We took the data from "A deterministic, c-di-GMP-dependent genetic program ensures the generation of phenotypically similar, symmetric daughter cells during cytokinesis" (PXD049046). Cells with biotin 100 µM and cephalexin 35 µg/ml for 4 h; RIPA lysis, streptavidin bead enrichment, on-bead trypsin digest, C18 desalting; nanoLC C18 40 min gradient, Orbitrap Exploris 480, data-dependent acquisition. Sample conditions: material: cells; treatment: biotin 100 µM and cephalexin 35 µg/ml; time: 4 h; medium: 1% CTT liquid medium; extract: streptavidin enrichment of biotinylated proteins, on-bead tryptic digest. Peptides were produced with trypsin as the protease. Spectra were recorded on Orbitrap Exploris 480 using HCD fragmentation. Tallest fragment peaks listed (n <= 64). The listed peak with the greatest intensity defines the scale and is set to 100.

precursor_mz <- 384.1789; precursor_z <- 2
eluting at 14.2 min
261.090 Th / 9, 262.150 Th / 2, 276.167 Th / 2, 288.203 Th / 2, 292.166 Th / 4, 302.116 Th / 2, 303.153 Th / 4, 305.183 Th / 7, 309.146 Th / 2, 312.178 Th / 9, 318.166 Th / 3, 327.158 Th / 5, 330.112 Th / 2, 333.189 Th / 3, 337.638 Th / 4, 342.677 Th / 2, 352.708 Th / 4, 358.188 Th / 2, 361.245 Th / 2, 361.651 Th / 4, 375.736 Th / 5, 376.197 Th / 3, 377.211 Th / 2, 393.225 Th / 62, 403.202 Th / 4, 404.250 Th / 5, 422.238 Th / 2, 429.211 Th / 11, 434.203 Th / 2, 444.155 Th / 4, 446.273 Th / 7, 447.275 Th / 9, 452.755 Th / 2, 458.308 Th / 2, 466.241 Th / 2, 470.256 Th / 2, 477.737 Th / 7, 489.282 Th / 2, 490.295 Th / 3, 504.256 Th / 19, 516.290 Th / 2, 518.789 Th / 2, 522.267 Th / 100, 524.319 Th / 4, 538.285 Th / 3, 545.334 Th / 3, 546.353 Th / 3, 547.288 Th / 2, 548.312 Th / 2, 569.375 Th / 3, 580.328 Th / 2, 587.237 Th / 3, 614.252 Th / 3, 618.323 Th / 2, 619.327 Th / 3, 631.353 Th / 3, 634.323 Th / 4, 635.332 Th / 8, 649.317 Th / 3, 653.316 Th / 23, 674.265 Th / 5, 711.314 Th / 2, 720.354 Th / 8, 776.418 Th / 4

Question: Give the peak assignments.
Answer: y3 (393.225), y4 (522.267), y5 (653.316), y5^2+ (327.158), y3-NH3 (376.197), y4-H2O (504.256), ME internal (261.090)

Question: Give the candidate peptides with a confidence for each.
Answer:
#1 GGMEFAR (prob. 85%)
Likely co-fragmented peptide: VFKGDSLVASK [z=3] - y3 (305.183), y4 (404.250), b5 (547.288), b6 (634.323), y8 (776.418)